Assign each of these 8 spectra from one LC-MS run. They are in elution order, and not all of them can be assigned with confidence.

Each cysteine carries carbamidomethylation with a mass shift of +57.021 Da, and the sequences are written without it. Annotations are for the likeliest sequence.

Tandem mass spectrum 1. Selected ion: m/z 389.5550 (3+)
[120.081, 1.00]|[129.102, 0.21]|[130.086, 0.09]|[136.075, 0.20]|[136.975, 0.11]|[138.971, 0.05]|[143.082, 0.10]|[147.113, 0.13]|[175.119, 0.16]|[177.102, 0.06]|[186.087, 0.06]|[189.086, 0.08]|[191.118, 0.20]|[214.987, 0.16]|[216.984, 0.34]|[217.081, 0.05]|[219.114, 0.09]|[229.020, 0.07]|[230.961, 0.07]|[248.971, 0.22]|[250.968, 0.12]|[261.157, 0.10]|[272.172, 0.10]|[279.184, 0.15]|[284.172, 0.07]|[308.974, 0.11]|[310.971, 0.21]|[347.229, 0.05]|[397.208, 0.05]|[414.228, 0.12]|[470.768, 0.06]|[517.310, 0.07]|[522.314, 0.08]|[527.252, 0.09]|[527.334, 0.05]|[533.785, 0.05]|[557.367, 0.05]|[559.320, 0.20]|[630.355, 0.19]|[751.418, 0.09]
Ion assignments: y1-H2O at 129.10, y1-NH3 at 130.09, y1 at 147.11, y2 at 284.17, b4-NH3 at 397.21, b4 at 414.23, y4 at 527.25
Peptide: KIDGLLNEHK
Estimated probability: 0.90

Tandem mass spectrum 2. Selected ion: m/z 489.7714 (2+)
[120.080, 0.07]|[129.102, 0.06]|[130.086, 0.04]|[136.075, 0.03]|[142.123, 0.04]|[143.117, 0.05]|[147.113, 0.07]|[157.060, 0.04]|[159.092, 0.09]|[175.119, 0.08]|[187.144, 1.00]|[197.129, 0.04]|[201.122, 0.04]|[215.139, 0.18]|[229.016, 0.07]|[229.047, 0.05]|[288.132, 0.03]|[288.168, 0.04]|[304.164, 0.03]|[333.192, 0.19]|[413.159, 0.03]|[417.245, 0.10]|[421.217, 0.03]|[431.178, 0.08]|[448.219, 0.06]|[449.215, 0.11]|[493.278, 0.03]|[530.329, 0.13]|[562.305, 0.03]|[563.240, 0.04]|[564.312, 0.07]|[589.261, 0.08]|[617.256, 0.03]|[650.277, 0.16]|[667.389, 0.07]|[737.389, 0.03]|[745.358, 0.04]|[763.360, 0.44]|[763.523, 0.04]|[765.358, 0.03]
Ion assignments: y1 at 175.12, y2 at 304.16, y3 at 417.25, a4 at 421.22, b4 at 449.22, y4 at 530.33, y5 at 667.39
Peptide: (pyro)-QSIHILER
Estimated probability: 0.90

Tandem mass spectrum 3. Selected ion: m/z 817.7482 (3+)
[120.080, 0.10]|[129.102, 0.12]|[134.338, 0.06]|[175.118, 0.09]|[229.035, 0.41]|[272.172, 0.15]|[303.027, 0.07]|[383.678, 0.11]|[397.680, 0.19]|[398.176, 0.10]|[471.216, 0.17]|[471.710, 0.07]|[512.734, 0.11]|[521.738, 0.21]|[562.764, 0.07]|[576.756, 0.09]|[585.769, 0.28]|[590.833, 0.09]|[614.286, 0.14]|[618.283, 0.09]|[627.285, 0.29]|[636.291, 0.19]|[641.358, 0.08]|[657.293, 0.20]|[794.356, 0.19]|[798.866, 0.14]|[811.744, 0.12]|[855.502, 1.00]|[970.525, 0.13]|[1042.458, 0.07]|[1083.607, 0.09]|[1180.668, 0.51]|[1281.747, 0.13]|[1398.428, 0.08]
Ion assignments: immonium F at 120.08, y1 at 175.12, b7++ at 397.68, b8++ at 471.22, b9-H2O++ at 512.73, b9++ at 521.74, b10-H2O++ at 576.76, b10++ at 585.77, y11++ at 590.83, b11-H2O++ at 627.29, b11++ at 636.29, y12++ at 641.36, b6 at 657.29, b7 at 794.36, b14++ at 798.87, prec-H2O+++ at 811.74, y8 at 855.50, y9 at 970.53, b9 at 1042.46, y10 at 1083.61, y11 at 1180.67
Peptide: RGEQADHFTQTPLDPGSQVLVR
Estimated probability: 0.90

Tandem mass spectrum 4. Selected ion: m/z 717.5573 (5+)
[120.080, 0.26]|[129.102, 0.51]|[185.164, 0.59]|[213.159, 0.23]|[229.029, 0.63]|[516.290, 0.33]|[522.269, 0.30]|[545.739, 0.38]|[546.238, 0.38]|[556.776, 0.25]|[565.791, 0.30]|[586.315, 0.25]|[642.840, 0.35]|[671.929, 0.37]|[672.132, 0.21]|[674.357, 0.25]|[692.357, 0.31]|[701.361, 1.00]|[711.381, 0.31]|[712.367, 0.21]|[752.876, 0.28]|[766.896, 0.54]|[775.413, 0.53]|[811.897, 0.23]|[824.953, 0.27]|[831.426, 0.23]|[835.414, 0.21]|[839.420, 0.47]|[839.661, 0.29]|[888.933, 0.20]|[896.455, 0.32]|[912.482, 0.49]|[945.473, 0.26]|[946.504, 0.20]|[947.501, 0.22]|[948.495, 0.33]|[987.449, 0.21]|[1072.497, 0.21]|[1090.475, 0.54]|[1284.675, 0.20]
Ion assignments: y1-H2O at 129.10, b9++ at 522.27, b10-H2O++ at 556.78, b10++ at 565.79, b13-H2O++ at 692.36, b13++ at 701.36, y12++ at 711.38, b14++ at 766.90, y13++ at 775.41, y14++ at 824.95, y15-NH3++ at 896.46
Peptide: RPTVESHHVSITGMQDCVQLNQYTLKDEIGK
Estimated probability: 0.60

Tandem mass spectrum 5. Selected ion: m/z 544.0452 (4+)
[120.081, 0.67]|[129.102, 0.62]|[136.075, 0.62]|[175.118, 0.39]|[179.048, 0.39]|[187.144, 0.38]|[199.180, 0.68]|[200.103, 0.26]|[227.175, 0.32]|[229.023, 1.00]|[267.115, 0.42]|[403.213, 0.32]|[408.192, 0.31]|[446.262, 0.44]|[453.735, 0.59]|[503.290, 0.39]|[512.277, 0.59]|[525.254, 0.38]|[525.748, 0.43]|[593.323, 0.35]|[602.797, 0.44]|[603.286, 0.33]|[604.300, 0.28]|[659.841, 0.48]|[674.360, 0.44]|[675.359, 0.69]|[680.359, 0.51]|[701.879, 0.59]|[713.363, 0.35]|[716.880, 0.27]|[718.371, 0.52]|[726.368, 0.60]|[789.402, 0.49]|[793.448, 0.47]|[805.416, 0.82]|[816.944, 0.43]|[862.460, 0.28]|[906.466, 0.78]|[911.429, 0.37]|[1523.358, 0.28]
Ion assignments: immonium Y at 136.08, y1 at 175.12, y8++ at 403.21, y9++ at 453.74, b9-H2O++ at 512.28, y13++ at 674.36, b6 at 713.36, y7 at 718.37, y8 at 805.42, y9 at 906.47
Peptide: YGHELLINTLITSGADTAKR
Estimated probability: 0.90

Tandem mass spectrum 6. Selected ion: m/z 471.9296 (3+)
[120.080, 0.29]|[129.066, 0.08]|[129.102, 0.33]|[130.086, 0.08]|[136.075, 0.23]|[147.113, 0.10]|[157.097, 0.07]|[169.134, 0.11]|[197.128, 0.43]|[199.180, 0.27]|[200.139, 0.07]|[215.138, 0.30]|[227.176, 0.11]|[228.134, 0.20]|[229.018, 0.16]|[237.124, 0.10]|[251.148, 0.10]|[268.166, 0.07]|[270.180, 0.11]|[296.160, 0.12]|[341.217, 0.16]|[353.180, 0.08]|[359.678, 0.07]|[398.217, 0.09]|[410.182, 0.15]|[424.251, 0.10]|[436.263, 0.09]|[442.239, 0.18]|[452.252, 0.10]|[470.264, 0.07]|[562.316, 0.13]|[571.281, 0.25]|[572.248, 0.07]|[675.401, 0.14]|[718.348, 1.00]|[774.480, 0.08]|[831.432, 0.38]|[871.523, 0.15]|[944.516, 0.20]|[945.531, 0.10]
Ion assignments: immonium F at 120.08, int(AG) at 129.07, y1-H2O at 129.10, y1-NH3 at 130.09, y1 at 147.11, int(GV) at 157.10, int(LI-CO) at 199.18, y2-H2O at 200.14, a2 at 215.14, int(LI) at 227.18, int(AGV) at 228.13, int(GVL) at 270.18, b3-H2O at 296.16, int(LAGV) at 341.22, b4-H2O at 353.18, y6++ at 359.68, y4 at 442.24, b5-H2O at 452.25, y5 at 571.28, y6 at 718.35, y7 at 831.43, y8 at 944.52
Peptide: ELAGVLIFESHAK
Estimated probability: 0.99

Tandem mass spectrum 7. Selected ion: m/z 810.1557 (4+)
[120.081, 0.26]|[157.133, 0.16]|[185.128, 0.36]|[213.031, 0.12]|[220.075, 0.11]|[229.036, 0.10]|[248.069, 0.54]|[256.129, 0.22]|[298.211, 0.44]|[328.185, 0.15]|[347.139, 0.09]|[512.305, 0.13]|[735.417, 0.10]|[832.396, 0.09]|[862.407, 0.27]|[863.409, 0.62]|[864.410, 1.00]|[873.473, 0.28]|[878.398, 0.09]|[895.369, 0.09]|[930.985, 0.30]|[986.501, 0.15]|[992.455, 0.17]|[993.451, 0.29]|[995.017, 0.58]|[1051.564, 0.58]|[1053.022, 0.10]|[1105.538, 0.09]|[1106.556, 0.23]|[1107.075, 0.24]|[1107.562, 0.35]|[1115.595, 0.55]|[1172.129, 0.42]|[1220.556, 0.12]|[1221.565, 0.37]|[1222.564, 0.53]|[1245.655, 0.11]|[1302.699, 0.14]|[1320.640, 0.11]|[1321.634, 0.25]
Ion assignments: immonium F at 120.08, a2 at 220.08, b2 at 248.07, b3 at 347.14, y12++ at 735.42, y14++ at 873.47, b8 at 895.37, y15++ at 930.99, y16-NH3++ at 986.50, y16++ at 995.02, y17++ at 1051.56, y18-NH3++ at 1107.08, y18++ at 1115.60, y19++ at 1172.13, y20++ at 1245.66, y21++ at 1302.70
Peptide: SCVSAENFLQIQDFEGLQNRPRPQYLK
Estimated probability: 0.90

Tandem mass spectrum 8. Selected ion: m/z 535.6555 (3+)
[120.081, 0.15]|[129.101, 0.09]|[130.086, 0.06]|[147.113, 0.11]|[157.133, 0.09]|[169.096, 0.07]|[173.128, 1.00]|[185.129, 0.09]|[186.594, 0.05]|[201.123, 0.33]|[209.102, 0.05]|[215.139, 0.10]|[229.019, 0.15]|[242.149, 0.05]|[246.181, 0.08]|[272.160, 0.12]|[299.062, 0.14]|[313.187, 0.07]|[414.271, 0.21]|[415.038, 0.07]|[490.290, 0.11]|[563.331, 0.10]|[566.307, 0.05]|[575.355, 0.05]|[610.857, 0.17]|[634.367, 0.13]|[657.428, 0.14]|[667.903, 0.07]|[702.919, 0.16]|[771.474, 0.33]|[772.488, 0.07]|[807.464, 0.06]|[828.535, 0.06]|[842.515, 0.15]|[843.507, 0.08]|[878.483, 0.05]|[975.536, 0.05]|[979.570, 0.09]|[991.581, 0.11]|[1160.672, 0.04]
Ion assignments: immonium F at 120.08, y1-H2O at 129.10, y1-NH3 at 130.09, y1 at 147.11, int(LA-CO) at 157.13, int(AP) at 169.10, a2 at 173.13, int(LA) at 185.13, b2 at 201.12, int(HA) at 209.10, int(LAG) at 242.15, y2 at 246.18, b3 at 272.16, int(ALAG) at 313.19, y4 at 414.27, y9++ at 490.29, y12++ at 610.86, y14++ at 702.92, y7 at 771.47, y8 at 842.52, y9 at 979.57
Peptide: SLALAGIHAPFLPAVK
Estimated probability: 0.99

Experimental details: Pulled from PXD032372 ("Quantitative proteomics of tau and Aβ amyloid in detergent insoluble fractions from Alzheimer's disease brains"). The sample was taken from Homo sapiens. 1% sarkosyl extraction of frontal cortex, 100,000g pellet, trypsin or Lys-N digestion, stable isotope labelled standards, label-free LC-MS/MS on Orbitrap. Sample conditions: material: frontal cortex; clinical group: Alzheimer's disease. Proteins were subjected to digestion with trypsin. Spectra were recorded on Orbitrap Eclipse using HCD fragmentation.